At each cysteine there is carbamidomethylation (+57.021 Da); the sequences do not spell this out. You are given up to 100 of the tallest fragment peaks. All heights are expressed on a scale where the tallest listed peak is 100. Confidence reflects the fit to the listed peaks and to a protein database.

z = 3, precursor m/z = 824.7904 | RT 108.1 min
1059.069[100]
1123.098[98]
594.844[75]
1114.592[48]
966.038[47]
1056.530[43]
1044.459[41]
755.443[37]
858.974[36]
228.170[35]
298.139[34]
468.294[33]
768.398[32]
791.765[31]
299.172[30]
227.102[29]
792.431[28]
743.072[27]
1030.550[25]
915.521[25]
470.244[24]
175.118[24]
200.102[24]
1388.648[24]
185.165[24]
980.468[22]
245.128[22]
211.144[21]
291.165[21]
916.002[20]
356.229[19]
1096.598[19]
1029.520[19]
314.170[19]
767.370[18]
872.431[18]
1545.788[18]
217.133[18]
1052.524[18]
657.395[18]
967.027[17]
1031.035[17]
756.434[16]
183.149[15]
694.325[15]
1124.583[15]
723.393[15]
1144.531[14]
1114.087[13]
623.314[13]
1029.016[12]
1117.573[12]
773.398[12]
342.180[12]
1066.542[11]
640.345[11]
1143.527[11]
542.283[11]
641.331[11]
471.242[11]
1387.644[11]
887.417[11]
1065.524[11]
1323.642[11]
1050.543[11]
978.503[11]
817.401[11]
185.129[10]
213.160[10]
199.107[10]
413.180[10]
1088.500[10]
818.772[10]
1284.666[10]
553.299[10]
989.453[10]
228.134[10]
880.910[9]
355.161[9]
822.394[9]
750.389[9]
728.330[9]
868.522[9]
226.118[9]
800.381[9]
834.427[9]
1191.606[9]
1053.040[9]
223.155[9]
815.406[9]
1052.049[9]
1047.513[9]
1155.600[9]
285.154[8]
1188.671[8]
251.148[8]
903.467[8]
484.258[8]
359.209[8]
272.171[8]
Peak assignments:
175.118 y1 +R
657.395 y6
1188.671 y10
594.844 y10(2+)
723.393 y13(2+) +AAD
858.974 y16(2+) +ASI
915.521 y17(2+) +L
966.038 y18(2+) +T
1030.550 y19(2+) +E
1059.069 y20(2+) +G
1123.098 y21(2+) +Q
791.765 y22(3+) +K
228.170 b2 +VK
356.229 b3 +Q
542.283 b5 +GE
756.434 b7 +TL
1284.666 b13
1050.543 y20-NH3(2+)
1114.087 y21-H2O(2+)
1114.592 y21-NH3(2+)
211.144 b2-NH3
818.772 p-H2O(3+)
Call: VKQGETLASIAADFRIDQAALVR
ID confidence: fairly high, 90%
Formula: C108H182N32O34
Theoretical neutral mass: 2471.3496 Da
Explained intensity: 37%
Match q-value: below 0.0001
From protein: Murein transglycosylase (BATR1942_04790, A0ABM5LVQ9)
Taxon: Bacillus atrophaeus
Neutral mass: 2471.349 Da
Order not shown by the fragments: A8-I10, A11-D13, F14-D17, Q18-V22

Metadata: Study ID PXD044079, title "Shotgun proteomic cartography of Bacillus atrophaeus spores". Organism: Bacillus atrophaeus ATCC 9372. Experimental condition: strain: ATCC 9372; material: spores; extract: SDS-PAGE single band, trypsin digest. Protease used: trypsin. The instrument was Q Exactive HF.